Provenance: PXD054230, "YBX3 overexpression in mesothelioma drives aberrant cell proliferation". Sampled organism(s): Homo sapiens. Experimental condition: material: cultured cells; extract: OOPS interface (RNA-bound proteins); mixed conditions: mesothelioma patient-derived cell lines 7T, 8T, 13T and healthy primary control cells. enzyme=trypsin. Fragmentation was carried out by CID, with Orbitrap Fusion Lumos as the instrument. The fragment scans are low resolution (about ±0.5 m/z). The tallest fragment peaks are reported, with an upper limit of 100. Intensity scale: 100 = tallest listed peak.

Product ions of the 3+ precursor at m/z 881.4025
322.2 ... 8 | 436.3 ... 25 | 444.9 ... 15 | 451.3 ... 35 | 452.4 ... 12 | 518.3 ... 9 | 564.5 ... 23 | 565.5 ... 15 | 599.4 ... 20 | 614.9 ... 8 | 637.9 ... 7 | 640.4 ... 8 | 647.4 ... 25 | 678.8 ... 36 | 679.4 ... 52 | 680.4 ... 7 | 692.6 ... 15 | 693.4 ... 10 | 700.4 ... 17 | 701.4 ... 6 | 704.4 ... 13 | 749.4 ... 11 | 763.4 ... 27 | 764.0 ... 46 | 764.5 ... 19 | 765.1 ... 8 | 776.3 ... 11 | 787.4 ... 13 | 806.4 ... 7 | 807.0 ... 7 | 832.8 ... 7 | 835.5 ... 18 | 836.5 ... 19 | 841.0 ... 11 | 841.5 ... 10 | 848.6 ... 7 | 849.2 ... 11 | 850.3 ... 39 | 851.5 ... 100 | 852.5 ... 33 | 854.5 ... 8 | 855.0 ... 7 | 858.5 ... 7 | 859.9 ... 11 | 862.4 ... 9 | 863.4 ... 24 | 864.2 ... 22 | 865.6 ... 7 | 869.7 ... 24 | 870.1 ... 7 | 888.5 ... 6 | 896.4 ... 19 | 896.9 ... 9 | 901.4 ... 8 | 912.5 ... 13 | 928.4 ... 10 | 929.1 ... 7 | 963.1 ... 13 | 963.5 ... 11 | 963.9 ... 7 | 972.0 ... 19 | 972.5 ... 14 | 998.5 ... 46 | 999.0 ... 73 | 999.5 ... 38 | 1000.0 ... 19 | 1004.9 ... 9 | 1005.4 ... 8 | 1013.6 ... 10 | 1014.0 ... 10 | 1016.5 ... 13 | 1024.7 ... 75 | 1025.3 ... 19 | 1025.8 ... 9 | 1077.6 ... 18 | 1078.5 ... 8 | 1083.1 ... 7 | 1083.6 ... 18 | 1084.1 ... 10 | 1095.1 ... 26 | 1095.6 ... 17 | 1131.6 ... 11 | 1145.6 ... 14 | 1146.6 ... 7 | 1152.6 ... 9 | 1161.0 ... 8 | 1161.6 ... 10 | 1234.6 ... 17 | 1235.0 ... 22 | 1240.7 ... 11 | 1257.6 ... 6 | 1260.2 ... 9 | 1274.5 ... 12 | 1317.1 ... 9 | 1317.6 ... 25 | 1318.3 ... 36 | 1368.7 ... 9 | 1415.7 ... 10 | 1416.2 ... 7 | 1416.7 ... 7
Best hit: [TMTpro]-DAGVGFPEYQEEDNSTYNFR - 0.99
Calculated monoisotopic mass: 2641.1893 Da; Precursor mass error: -1.4 ppm; Bonds covered: 15 of 19; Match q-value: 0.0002; Protein match: Cation-independent mannose-6-phosphate receptor (IGF2R, P11717); Residues: 734-753; Species: Homo sapiens; Measured neutral mass: 2641.186 Da
Annotated peaks: 851.5 = b6, 998.5 = y16^2, 451.3 = y7^2, 852.5 = b6 13C, 647.4 = b4, 436.3 = y3, 599.4 = y4, 896.4 = y14^2, 972.0 = b15^2, 1077.6 = b8, 1234.6 = b19^2, 700.4 = y5, 1145.6 = y9, 963.1 = b15-H2O^2, 1016.5 = y8, 787.4 = y6, 704.4 = b5, 1274.5 = y10, 749.4 = b11^2, 1240.7 = b9, 928.4 = b14^2, 1368.7 = b10, 901.4 = y7, 1161.0 = b18^2, 322.2 = y2, 1078.5 = b8 13C, 637.9 = y10^2, 1146.6 = y9 13C, 701.4 = y5 13C, 1257.6 = y10-NH3